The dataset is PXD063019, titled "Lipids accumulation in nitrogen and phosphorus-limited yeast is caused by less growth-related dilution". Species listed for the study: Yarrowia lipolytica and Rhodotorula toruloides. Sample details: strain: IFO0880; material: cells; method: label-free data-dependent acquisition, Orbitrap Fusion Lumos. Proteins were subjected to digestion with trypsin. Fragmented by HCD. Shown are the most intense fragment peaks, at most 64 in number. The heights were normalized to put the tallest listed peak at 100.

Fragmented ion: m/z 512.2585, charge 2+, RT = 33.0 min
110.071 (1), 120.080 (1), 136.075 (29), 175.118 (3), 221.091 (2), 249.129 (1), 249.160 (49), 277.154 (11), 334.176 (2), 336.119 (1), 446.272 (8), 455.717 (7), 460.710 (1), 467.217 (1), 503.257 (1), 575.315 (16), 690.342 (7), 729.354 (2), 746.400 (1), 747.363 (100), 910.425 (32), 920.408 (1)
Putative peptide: LYGDEGTLR
Posterior probability: 99%
Theoretical neutral mass: 1022.5033 Da | Error: -0.8 ppm | Intensity explained: 97% | Cleavages seen: 6 of 8 | Order not fixed by the main ion series: G6-L8
Marked peaks: y7 = 747.363; a2 = 249.160; y8 = 910.425; Y immonium = 136.075; y5 = 575.315; b2 = 277.154; y4 = 446.272; y6 = 690.342; y8++ = 455.717; y1 = 175.118; b3 = 334.176; y7-H2O = 729.354; int. YG = 221.091; p-H2O++ = 503.257; int. YGD = 336.119